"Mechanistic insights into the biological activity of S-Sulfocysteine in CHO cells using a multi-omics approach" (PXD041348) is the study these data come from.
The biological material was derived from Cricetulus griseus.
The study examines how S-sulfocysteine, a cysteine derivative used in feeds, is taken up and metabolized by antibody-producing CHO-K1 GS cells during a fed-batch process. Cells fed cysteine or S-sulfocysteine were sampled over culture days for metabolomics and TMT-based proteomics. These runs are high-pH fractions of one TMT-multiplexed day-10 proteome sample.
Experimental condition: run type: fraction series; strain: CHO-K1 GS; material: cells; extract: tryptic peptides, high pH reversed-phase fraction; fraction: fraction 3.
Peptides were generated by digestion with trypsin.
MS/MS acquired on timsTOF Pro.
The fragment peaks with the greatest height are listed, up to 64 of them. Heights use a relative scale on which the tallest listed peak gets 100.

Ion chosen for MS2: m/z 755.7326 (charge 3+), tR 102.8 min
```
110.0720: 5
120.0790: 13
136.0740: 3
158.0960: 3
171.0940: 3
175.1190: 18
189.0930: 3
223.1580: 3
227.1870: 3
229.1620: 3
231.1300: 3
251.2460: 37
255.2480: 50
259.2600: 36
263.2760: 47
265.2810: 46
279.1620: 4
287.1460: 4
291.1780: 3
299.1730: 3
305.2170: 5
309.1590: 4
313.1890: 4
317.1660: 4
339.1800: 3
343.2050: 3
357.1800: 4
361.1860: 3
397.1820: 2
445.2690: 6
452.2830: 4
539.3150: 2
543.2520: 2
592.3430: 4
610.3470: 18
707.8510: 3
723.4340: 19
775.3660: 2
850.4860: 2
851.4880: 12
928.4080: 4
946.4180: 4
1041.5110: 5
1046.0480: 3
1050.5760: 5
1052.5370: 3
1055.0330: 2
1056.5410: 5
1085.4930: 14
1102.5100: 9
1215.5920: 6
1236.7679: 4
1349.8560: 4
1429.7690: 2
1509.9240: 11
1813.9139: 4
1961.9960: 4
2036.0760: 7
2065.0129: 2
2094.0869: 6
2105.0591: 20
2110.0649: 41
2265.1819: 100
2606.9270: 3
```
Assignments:
immonium F 120.0790
y1 175.1190
y3 445.2690
b1 452.2830
b2 539.3150
y9-NH3++ 543.2520
b3-H2O 592.3430
b3 610.3470
y12++ 707.8510
b4 723.4340
y6 775.3660
b5 851.4880
b16++ 1046.0480
b7 1050.5760
y9-NH3 1085.4930
y9 1102.5100
y10 1215.5920
y16 1813.9139
prec 2265.1819
Assignment: [+304.2071]-FSALQQALPTENTDNRR (prob. 0.99)
Modified residues: a TMTpro tag on the N-terminus
Calculated mass: 2264.1834 Da
Matched intensity: 37%
Bonds covered: 10 of 16
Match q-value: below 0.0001
Precursor neutral mass: 2264.176 Da
Order not fixed by the main ion series: Q6-A7, P9-E11, N12-D14, N15-R16